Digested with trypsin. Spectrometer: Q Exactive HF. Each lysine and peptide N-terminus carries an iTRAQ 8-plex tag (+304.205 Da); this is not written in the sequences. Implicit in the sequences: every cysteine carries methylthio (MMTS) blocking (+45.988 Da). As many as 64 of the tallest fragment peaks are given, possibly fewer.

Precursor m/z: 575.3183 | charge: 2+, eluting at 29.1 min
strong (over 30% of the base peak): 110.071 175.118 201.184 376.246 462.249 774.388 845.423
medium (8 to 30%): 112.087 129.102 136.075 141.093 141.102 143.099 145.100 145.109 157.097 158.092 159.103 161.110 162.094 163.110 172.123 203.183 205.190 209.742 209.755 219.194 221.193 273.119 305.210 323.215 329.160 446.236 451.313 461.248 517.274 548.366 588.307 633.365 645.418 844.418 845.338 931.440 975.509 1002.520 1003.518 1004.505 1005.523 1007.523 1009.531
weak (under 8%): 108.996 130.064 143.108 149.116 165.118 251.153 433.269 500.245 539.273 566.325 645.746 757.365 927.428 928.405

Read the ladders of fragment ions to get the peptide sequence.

Precursor m/z = 575.3183, charge = 2+, neutral mass = 1148.622 Da.

y series | from C-terminus | start H2O + H+ (19.018):
y1 175.118: +156.100 = R
y? 446.236: +271.118 = a gap consistent with D + R
y? 517.274: +71.038 = A
y? 588.307: +71.033 = A
y? 774.388: +186.081 = W
Step from the last y ion to MH+: 375.24 = A with the terminal +304.21

b series, read from the N-terminus, beginning at a proton (1.007):
b1 376.246: +375.239 = A with the terminal +304.21
b3 633.365: +257.119 = a gap consistent with A + W, or E + Q
b? 975.509: +342.144 = a gap that this step does not resolve
Step from the last b ion to MH+ less water: 156.11 = R

So far the sequence reads AWAA[271.118]R, with masses in place of the unread parts.

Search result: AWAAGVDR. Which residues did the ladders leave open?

Gap 271.118 -> GVD (271.117)
Its calculated mass is 1148.625 Da, and the precursor gives 1148.622.

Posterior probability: 99%
Fragment matches: 112.087 R-NH3 immonium, 158.092 y1-NH3, 175.118 y1, 273.119 y2-NH3, 305.210 whole tag, 329.160 int WAA, 376.246 b1, 446.236 y4, 500.245 y5-NH3, 517.274 y5, 588.307 y6, 633.365 b3, 757.365 y7-NH3, 774.388 y7, 975.509 b7